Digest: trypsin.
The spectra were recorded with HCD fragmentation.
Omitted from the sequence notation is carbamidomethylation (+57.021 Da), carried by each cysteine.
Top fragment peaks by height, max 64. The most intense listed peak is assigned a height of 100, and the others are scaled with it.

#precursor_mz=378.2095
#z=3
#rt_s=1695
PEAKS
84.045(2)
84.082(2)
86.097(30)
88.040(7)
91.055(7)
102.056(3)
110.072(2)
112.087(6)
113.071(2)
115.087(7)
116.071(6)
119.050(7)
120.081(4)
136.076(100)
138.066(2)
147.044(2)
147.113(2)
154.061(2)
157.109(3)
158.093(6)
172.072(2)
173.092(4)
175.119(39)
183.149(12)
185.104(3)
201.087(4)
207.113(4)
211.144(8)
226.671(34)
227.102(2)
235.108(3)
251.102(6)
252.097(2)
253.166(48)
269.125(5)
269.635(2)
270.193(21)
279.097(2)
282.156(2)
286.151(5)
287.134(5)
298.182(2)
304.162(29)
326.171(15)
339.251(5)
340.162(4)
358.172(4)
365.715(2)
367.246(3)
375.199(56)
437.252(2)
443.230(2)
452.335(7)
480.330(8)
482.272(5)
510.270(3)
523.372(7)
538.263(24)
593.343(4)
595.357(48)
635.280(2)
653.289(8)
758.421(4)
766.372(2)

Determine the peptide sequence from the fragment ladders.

Precursor (3+) at m/z 378.2095: neutral mass 1131.607 Da.

y series from the C-terminal end, starting value H2O + H+ (19.018):
y1 175.119: +156.101 = R
y2 304.162: +129.043 = E
y3 375.199: +71.037 = A
y4 538.263: +163.064 = Y
y5 653.289: +115.026 = D
y6 766.372: +113.083 = L/I
From the final y ion to the whole peptide (MH+): 366.24 = an unresolved gap

For the b series, read from the N-terminus and start from a proton (1.007):
b2 270.193: +269.186 = a gap (could be L/I + R, in either order)
b3 367.246: +97.053 = P
b4 480.330: +113.084 = L/I
b5 595.357: +115.027 = D
b6 758.421: +163.064 = Y
(MH+ - H2O) less the final b ion: 356.18 = an unresolved gap

Result: [269.186]PLDYAER, incomplete where a mass is shown. Leu and Ile weigh the same, so both are written L.

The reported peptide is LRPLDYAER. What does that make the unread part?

269.186 Da is LR, whose residues add up to 269.185.
Calculated mass 1131.604 Da; observed 1131.607 Da.

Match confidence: 99%
Marked peaks:
84.045 → immonium E-H2O
86.097 → immonium L/I
88.040 → immonium D
102.056 → immonium E
112.087 → immonium R-NH3
136.076 → immonium Y
157.109 → y1-H2O
158.093 → y1-NH3
173.092 → AE-CO internal
175.119 → y1
183.149 → PL-CO internal
201.087 → AE internal
207.113 → YA-CO internal
211.144 → PL internal
235.108 → YA internal
251.102 → DY-CO internal
253.166 → b2-NH3
269.635 → y4²⁺
270.193 → b2
279.097 → DY internal
286.151 → y2-H2O
287.134 → y2-NH3
298.182 → b5²⁺
304.162 → y2
326.171 → PLD internal
339.251 → a3
358.172 → y3-NH3
367.246 → b3
375.199 → y3
452.335 → a4
480.330 → b4
482.272 → RPLD internal
510.270 → y8²⁺
538.263 → y4
595.357 → b5
635.280 → y5-H2O
653.289 → y5
758.421 → b6
766.372 → y6